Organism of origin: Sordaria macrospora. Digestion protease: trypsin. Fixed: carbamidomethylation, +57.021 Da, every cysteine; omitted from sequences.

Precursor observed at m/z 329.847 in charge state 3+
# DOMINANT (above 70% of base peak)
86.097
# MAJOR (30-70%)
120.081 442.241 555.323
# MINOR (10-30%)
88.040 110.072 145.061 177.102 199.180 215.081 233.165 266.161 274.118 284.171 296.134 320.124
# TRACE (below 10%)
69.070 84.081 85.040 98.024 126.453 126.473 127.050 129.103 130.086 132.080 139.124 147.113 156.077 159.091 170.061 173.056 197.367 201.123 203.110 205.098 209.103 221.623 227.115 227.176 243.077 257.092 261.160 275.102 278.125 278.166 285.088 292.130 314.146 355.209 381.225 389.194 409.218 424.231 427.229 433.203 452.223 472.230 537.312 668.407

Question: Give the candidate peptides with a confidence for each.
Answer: N[Deamidated]GFILSAHK
Confidence in the match: near certain
Alternative assignments: none in contention

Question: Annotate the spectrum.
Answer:
Imm-L/I 86.097
Imm-F 120.081
y4 442.241
y5 555.323
a1 88.040
y2 284.171
Imm-H 110.072
int IL-CO 199.180
b3 320.124
int FI-CO 233.165
y2-H2O 266.161
int SAH 296.134
a2 145.061
int GF-CO 177.102
y3 355.209
Imm-K-NH3 84.081
int SAH-H2O 278.125
b2 173.056
int AH 209.103
y5-H2O 537.312
y4-H2O 424.231
y6 668.407
y1-H2O 129.103
int LSAH 409.218
int GF 205.098
y1 147.113
int IL 227.176
int FI 261.160
y5^2 278.166
a3 292.130
y1-NH3 130.086
int LS 201.123
y4^2 221.623
b4 433.203

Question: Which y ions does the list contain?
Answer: y1, y2, y3, y4, y5 and y6.

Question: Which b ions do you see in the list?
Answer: b2, b3 and b4.

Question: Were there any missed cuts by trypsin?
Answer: Zero.